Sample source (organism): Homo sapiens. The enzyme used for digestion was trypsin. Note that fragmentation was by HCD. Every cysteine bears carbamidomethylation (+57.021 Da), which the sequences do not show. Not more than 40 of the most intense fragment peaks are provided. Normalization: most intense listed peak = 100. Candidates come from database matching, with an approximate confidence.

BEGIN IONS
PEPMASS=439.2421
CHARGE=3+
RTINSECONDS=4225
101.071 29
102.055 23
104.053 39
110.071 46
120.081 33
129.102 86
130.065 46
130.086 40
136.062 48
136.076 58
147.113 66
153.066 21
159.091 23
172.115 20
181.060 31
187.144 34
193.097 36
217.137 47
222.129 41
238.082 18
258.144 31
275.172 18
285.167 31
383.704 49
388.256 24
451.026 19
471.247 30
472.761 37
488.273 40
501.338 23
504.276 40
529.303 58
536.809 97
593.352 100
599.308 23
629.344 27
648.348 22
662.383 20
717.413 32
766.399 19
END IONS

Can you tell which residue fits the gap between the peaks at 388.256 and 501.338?
The spacing of 113.082 matches leucine or isoleucine (L/I), whose residue mass is 113.084.

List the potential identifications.
RQWQSELLQK (confident, 99%)

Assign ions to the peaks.
Imm-Q (101.071) | Imm-E (102.055) | y1-H2O+ (129.102) | y1-NH3+ (130.086) | y1+ (147.113) | Imm-W (159.091) | y2-NH3+ (258.144) | y2+ (275.172) | b2+ (285.167) | y3+ (388.256) | b3+ (471.247) | y4+ (501.338) | b4+ (599.308) | y6+ (717.413)

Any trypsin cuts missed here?
1 (after R1).

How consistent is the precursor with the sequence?
Expected m/z 439.2421; deviation 0.0 ppm.

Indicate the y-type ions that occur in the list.
y1, y2, y3, y4 and y6.